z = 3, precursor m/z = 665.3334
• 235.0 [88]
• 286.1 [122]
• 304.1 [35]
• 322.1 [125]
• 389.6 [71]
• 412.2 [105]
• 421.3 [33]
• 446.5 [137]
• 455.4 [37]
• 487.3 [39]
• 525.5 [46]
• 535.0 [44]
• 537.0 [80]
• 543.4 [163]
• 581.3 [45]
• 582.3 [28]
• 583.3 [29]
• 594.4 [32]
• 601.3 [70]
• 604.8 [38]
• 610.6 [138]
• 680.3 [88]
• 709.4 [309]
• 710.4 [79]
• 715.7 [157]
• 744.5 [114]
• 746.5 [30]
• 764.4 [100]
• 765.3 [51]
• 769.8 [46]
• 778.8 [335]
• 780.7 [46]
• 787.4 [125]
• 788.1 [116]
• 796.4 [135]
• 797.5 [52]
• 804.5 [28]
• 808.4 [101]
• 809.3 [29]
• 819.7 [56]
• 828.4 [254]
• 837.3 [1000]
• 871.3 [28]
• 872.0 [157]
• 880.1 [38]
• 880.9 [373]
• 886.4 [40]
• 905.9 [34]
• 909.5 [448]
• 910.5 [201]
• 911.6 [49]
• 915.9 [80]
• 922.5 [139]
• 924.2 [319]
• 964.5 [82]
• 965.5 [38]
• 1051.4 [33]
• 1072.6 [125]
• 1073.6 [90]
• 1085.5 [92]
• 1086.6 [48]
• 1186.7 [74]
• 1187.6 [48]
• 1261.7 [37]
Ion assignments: [(235.0, "y2"), (322.1, "y3"), (421.3, "y4"), (680.3, "y7"), (808.4, "y8"), (922.5, "y9"), (1085.5, "y10"), (543.4, "y10 2+"), (412.2, "b4"), (709.4, "b7"), (796.4, "b8"), (909.5, "b9"), (455.4, "b9 2+"), (1072.6, "b10"), (537.0, "b10 2+"), (1186.7, "b11"), (715.7, "b13 2+"), (787.4, "b15 2+"), (837.3, "b16 2+"), (880.9, "b17 2+"), (924.2, "b18 2+"), (304.1, "y3-H2O"), (446.5, "b9-H2O 2+"), (778.8, "b15-H2O 2+ or b15-NH3 2+"), (828.4, "b16-NH3 2+ or b16-H2O 2+"), (710.4, "b7 iso1"), (797.5, "b8 iso1"), (809.3, "y8 iso1"), (910.5, "b9 iso1"), (1073.6, "b10 iso1"), (1086.6, "y10 iso1"), (1187.6, "b11 iso1")]
Top hit: [+42.0106]-AAARPTVSIYNKDGSVSSE [very strong, 99%]
Modified residues: acetylation on the N-terminus; Molecular formula: C84H136N24O32; Calculated monoisotopic mass: 1992.9752 Da; Intensity explained: 74%; Bond coverage: 12 of 18; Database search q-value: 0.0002; From protein: Large ribosomal subunit protein uL4B (rpl401, Q9P784); Protein's organism: Schizosaccharomyces pombe; Neutral mass: 1992.978 Da; Order not shown by the fragments: A1-R4, P5-V7, G14-S15

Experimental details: The biological source of the sample is Schizosaccharomyces pombe OY26. Sample details: strain: oy26; material: whole cell lysate; extract: in-gel digest with GluC. Peptides were generated by digestion with Glu-C. Fragmentation was carried out by CID, with LTQ Orbitrap Elite as the instrument. Fragment masses are of low resolution, good to about 0.5 m/z.